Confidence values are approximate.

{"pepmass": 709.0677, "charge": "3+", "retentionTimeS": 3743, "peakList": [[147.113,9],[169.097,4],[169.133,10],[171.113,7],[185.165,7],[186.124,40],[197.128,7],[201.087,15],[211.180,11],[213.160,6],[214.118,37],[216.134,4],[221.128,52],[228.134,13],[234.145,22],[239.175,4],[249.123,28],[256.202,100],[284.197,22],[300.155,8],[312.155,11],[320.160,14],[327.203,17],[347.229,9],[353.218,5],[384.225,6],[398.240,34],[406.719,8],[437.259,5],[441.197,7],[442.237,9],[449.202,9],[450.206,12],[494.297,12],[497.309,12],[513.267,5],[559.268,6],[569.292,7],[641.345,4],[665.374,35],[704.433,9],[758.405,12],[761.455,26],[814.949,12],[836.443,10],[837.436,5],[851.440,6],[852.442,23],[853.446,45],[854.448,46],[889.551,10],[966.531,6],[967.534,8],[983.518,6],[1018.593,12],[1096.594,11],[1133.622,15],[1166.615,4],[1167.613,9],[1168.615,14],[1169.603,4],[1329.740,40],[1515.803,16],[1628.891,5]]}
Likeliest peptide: [Carbamidomethyl]-IINVIGEPVDEKGPIFLSK
Estimated probability: 0.80
Close rivals: none of these (prob. 0.20)
Precursor neutral mass: 2124.181 Da
Peak annotations:
* 147.113 = y(1)+
* 169.133 = internal PV-CO
* 171.113 = b(1)+
* 185.165 = internal VI-CO
* 186.124 = internal KG
* 197.128 = internal PV
* 213.160 = internal VI
* 214.118 = internal NV
* 216.134 = y(2)-H2O+
* 228.134 = internal IN
* 234.145 = y(2)+
* 256.202 = a(2)+
* 284.197 = b(2)+
* 300.155 = internal IGE
* 312.155 = internal PVD
* 327.203 = internal INV
* 347.229 = y(3)+
* 384.225 = internal NVIG
* 398.240 = b(3)+
* 441.197 = internal EPVD
* 494.297 = y(4)+
* 497.309 = b(4)+
* 569.292 = internal PVDEK
* 665.374 = y(12)++
* 704.433 = y(6)+
* 758.405 = y(14)++
* 761.455 = y(7)+
* 814.949 = y(15)++
* 889.551 = y(8)+
* 1018.593 = y(9)+
* 1133.622 = y(10)+
* 1329.740 = y(12)+
* 1515.803 = y(14)+
* 1628.891 = y(15)+

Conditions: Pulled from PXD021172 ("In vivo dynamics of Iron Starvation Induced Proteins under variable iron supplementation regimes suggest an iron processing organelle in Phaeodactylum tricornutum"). This sample is of Phaeodactylum tricornutum origin. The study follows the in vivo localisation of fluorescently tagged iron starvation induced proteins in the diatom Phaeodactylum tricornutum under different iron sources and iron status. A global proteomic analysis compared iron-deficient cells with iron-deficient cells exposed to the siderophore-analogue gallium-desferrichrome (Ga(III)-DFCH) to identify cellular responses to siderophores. Experimental condition: material: cells. enzyme=trypsin. Acquisition was done on Q Exactive Plus.